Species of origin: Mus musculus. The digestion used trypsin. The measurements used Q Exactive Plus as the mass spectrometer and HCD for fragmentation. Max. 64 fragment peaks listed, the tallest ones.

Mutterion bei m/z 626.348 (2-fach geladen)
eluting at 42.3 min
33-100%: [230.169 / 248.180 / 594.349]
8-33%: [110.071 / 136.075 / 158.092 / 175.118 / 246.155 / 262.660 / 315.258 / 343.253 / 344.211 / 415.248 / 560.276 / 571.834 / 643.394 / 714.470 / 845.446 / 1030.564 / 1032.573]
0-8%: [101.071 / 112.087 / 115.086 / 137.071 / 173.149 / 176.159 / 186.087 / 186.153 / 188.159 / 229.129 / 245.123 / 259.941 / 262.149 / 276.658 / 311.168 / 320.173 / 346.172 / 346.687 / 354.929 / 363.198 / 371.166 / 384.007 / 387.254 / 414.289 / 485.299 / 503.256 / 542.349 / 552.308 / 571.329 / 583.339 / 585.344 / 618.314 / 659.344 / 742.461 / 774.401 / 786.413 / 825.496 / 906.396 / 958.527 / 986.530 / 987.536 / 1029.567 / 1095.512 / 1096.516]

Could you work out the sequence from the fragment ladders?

A precursor at m/z 626.348 with charge 2+ means a neutral mass of 1250.681 Da.

The y ladder begins at 19.018 (water plus a proton) and is read from the C-terminus:
y1 175.118: +156.100 = R
y2 262.149: +87.031 = S
y3 363.198: +101.049 = T
Whole peptide (MH+) minus the last y ion: 888.49 = an open gap

b series, read from the N-terminus, starting from a proton (1.007):
b1 343.253: +342.246 = L/I with the terminal +229.16
b2 414.289: +71.036 = A
b3 542.349: +128.060 = Q
b4 643.394: +101.045 = T
b5 742.461: +99.067 = V

Given the precursor mass, the b ion at 742.461 and the y ion at 363.198 break bonds that are 147.04 apart: M(+15.99)

The spectrum matches [TMT6plex]-LAQTVM[Oxidation]TSR, whose calculated mass is 1250.686 Da. The steps do not tell L from I, so the letters chosen there are not shown by the ladders.

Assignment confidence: 0.99
Peak annotations: 101.071 [imm Q], 112.087 [imm R-NH3], 158.092 [y1-NH3], 175.118 [y1], 230.169 [tag ion], 245.123 [y2-NH3], 262.149 [y2], 315.258 [a1], 343.253 [b1], 346.172 [y3-NH3], 363.198 [y3], 414.289 [b2], 542.349 [b3], 594.349 [precursor-CH4SO++], 643.394 [b4], 714.470 [a5], 742.461 [b5], 825.496 [b6-CH4SO], 845.446 [y8-CH4SO]